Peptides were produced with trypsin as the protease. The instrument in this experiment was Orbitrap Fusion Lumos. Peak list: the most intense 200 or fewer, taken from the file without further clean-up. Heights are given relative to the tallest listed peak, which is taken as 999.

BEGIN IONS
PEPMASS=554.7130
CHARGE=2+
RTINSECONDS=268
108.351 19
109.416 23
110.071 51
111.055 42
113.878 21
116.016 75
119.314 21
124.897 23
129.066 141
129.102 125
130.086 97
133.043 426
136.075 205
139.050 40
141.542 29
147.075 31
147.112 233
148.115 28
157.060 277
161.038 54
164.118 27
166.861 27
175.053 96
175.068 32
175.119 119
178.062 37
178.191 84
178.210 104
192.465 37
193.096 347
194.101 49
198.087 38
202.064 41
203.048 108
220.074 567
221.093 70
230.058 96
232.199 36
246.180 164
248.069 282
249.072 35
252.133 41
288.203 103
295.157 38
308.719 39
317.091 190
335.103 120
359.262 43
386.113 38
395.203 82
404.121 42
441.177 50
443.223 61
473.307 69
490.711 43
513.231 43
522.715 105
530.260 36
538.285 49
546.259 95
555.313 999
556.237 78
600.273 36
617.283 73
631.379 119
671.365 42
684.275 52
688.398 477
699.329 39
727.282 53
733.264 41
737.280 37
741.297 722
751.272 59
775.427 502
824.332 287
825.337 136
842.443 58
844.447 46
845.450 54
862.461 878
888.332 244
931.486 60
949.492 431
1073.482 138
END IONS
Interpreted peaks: 175.119 [y1], 395.203 [y3], 684.275 [y5], 741.297 [y6], 888.332 [y7], 221.093 [b2], 824.332 [y7-CH4SO], 193.096 [a2], 522.715 [p-CH4SO^2], 133.043 [C(cam) immonium], 136.075 [Y immonium], 194.101 [a2+i], 825.337 [y7-CH4SO+i]
Candidate sequences:
- GYM[Oxidation]GEC[Carbamidomethyl]GYR: almost certain
Modifications: oxidation on M3 and carbamidomethylation on C6
Error: +0.1 ppm
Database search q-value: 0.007
Observed mass: 1107.411 Da